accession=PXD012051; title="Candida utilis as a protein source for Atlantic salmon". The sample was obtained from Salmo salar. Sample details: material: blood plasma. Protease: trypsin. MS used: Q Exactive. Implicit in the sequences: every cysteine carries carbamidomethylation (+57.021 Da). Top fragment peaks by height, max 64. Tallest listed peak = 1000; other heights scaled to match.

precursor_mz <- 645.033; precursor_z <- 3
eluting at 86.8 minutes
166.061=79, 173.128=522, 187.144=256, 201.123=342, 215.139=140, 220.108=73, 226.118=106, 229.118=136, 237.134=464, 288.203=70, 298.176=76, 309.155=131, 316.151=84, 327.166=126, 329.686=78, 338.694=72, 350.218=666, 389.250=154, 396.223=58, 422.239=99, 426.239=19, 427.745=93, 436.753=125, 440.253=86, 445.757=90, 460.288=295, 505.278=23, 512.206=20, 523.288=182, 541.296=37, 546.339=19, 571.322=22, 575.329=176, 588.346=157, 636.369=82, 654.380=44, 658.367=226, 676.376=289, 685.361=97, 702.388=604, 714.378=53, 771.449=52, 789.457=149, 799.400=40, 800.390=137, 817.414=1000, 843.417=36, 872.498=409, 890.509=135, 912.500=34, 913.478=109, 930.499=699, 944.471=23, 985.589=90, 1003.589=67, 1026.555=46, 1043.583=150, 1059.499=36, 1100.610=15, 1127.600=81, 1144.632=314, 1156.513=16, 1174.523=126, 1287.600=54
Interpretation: VHLPQTITILDNQATLR [confident, 99%]
Mods: none; Taxon: Salmo salar
Peak identities:
- 187.144: internal-TI-CO
- 201.123: internal-LD-CO
- 215.139: internal-TI
- 226.118: internal-PQ
- 229.118: internal-LD
- 237.134: b2
- 288.203: y2
- 309.155: internal-PQT-H2O
- 327.166: internal-PQT
- 329.686: b6-H2O++
- 338.694: b6++
- 350.218: b3
- 389.250: y3
- 436.753: b8-H2O++
- 440.253: internal-LPQT
- 445.757: b8++
- 460.288: y4
- 541.296: internal-PQTIT
- 571.322: y5-NH3
- 575.329: b5
- 588.346: y5
- 654.380: internal-PQTITI
- 658.367: b6-H2O
- 676.376: b6
- 685.361: y6-NH3
- 702.388: y6
- 771.449: b7-H2O
- 789.457: b7
- 799.400: y7-H2O
- 800.390: y7-NH3
- 817.414: y7
- 872.498: b8-H2O
- 890.509: b8
- 913.478: y8-NH3
- 930.499: y8
- 985.589: b9-H2O
- 1003.589: b9
- 1026.555: y9-NH3
- 1043.583: y9
- 1127.600: y10-NH3
- 1144.632: y10